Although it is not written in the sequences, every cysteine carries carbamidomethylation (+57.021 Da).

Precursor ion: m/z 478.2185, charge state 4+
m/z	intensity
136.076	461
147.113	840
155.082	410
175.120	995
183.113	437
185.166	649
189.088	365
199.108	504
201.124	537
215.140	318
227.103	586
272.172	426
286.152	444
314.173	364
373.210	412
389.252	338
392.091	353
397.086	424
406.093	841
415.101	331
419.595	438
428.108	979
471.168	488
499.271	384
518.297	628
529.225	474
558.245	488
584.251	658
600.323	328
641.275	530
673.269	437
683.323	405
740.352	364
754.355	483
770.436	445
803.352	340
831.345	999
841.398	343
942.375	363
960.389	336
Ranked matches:
#1 VLDHAM[Oxidation]IGPEGTDNCHK (90%)
Modified residues: oxidation on M6; Chemical formula: C78H124N24O28S2; Intensity explained: 27%; Backbone bonds with an ion: 7 of 16; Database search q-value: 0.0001; Taxon: Homo sapiens
Fragment matches: y(1) = 147.113, a(2) = 185.166, internal DHAM[Oxidation] = 471.168, y(9)^2+ = 529.225, y(4) = 558.245, y(5) = 673.269, b(6) = 683.323, y(7) = 831.345, y(8)-18 = 942.375, y(8) = 960.389

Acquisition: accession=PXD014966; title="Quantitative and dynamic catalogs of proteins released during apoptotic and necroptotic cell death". The biological source of the sample is Homo sapiens. Recorded for this sample: time: 7 h; method: label-free. The peptides result from digestion with trypsin. Spectra were acquired by HCD fragmentation.